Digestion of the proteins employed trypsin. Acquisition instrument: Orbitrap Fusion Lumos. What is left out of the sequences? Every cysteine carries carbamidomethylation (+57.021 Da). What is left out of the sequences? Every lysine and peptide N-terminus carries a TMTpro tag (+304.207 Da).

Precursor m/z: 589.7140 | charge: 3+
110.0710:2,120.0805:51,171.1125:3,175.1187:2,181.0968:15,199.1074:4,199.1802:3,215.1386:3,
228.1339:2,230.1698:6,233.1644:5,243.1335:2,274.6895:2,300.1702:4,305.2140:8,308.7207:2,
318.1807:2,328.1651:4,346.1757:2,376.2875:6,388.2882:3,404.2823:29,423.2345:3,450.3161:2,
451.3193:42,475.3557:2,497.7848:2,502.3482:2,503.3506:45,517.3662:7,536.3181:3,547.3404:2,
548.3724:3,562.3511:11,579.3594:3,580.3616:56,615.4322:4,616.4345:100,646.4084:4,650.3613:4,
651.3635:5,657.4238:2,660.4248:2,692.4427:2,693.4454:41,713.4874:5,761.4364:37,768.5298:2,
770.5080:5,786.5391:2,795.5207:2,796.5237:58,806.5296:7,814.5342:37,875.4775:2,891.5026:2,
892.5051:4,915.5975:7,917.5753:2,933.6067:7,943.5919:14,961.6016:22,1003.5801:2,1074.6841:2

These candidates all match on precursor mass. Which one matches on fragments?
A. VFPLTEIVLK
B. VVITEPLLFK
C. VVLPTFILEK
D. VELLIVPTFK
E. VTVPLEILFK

Option C: VVLPTFILEK. b and y ions matched: 2 for A, 5 for B, 11 for C, 3 for D and 4 for E.

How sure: 0.99
Annotation: {"120.0805": "immonium F", "171.1125": "internal-PT-CO", "181.0968": "internal-PT-H2O", "199.1074": "internal-PT", "215.1386": "internal-LE-CO", "243.1335": "internal-LE", "305.2140": "intact tag", "328.1651": "internal-PTF-H2O", "346.1757": "internal-PTF", "376.2875": "a1", "404.2823": "b1", "451.3193": "y1", "475.3557": "a2", "503.3506": "b2", "562.3511": "y2-H2O", "580.3616": "y2", "616.4345": "b3", "693.4454": "y3", "713.4874": "b4", "786.5391": "a5", "796.5237": "b5-H2O", "806.5296": "y4", "814.5342": "b5", "933.6067": "a6", "943.5919": "b6-H2O", "961.6016": "b6", "1074.6841": "b7"}
Apparently also in the isolation window: VLEDIQLNLFTR, charge 3, m/z 589.01; its peaks: y1 175.1187, y3 423.2345, b2 517.3662, y4 536.3181, b3 646.4084, y5 650.3613, b4 761.4364, y7 891.5026